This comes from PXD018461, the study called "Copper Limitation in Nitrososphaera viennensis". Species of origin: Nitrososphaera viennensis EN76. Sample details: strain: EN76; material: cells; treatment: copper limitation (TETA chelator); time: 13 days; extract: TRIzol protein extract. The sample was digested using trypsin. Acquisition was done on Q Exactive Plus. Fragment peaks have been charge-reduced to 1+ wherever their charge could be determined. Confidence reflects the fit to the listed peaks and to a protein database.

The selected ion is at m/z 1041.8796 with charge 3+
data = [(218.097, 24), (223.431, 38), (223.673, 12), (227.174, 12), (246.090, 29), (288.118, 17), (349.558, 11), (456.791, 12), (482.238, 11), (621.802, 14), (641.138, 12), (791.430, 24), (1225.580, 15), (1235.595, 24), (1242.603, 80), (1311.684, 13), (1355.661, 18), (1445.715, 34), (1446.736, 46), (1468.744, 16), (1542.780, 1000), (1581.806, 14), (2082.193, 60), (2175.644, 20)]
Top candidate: LLGPMTVMNNNGILLPPIAEEDEVQFLR (prob. 0.90)
Formula: C139H227N35O42S2 | Share of listed intensity explained: 80% | Bonds covered: 8 of 27 | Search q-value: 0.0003 | Source protein: Translation initiation factor 6 (eIF-6, A0A060HTC3) | Species: Nitrososphaera viennensis | Measured neutral mass: 3122.617 Da | Order not fixed by the main ion series: G3-G12, P17-I18, A19-D22, E23-R28
Fragment ions:
- b2, 227.174
- int MN, 246.090
- y6, 791.430
- b12-NH3, 1225.580
- y10, 1235.595
- b12, 1242.603
- b13, 1355.661
- y12, 1445.715
- b14, 1468.744
- y13, 1542.780